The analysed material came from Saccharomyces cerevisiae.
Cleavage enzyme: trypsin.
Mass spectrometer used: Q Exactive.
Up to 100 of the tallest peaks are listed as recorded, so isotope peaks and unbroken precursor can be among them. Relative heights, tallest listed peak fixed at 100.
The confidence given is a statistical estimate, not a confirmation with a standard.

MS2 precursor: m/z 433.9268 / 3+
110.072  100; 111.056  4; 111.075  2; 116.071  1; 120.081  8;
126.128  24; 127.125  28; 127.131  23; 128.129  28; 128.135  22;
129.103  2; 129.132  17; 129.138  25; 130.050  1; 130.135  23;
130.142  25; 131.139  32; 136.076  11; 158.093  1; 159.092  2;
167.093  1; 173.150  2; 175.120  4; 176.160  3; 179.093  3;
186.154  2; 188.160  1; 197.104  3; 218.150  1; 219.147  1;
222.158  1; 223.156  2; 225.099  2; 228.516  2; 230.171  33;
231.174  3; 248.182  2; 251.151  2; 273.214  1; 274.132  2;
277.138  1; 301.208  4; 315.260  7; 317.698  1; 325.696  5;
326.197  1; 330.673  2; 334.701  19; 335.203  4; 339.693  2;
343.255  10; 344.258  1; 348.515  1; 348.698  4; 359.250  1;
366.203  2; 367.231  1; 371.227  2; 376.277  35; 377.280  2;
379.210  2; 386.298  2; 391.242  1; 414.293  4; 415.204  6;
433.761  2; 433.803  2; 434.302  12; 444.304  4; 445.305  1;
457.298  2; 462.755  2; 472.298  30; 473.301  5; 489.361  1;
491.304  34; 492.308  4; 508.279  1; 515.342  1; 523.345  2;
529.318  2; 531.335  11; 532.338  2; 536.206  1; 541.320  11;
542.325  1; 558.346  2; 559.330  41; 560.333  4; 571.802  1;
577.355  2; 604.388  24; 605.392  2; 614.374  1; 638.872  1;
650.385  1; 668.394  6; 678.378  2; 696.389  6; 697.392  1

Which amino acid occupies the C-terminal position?
Residue: lysine (K).

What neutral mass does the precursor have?
1298.759 Da, which is the difference m/z − 1.00728 multiplied by 3.

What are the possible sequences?
1. [TMT6plex]-IESHLDK[TMT6plex], probability 99%

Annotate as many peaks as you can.
| m/z | ion |
|---|---|
| 376.277 | y1 |
| 491.304 | y2 |
| 604.388 | y3 |
| 371.227 | y4 2+ |
| 343.255 | b1 |
| 472.298 | b2 |
| 559.330 | b3 |
| 696.389 | b4 |
| 348.698 | b4 2+ |
| 462.755 | b6 2+ |
| 359.250 | y1-NH3 |
| 541.320 | b3-H2O |
| 678.378 | b4-H2O |
| 339.693 | b4-H2O 2+ |
| 315.260 | a1 |
| 444.304 | a2 |
| 531.335 | a3 |
| 668.394 | a4 |
| 650.385 | parent 2+ |
| 197.104 | int SH-CO |
| 223.156 | int HL-CO |
| 225.099 | int SH |
| 251.151 | int HL |
| 110.072 | immonium H |
| 230.171 | whole tag |
| 126.128 | reporter |
| 127.125 | reporter |
| 127.131 | reporter |
| 128.129 | reporter |
| 128.135 | reporter |
| 129.132 | reporter |
| 129.138 | reporter |
| 130.135 | reporter |
| 130.142 | reporter |
| 131.139 | reporter |
| 111.075 | immonium H M+1 |
| 231.174 | whole tag M+1 |
| 344.258 | b1 M+1 |
| 377.280 | y1 M+1 |
| 445.305 | a2 M+1 |
| 473.301 | b2 M+1 |
| 492.308 | y2 M+1 |
| 532.338 | a3 M+1 |
| 542.325 | b3-H2O M+1 |
| 560.333 | b3 M+1 |
| 605.392 | y3 M+1 |
| 697.392 | b4 M+1 |

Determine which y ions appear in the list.
y1, y2, y3 and y4.

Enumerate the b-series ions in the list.
b1, b2, b3, b4 and b6.

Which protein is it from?
Elongation factor 3A (YEF3, P16521), residues 744 to 750 (not unique: other genes encoding it, 1).

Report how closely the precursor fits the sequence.
By calculation the m/z is 433.9273, which means an error of -1.1 ppm.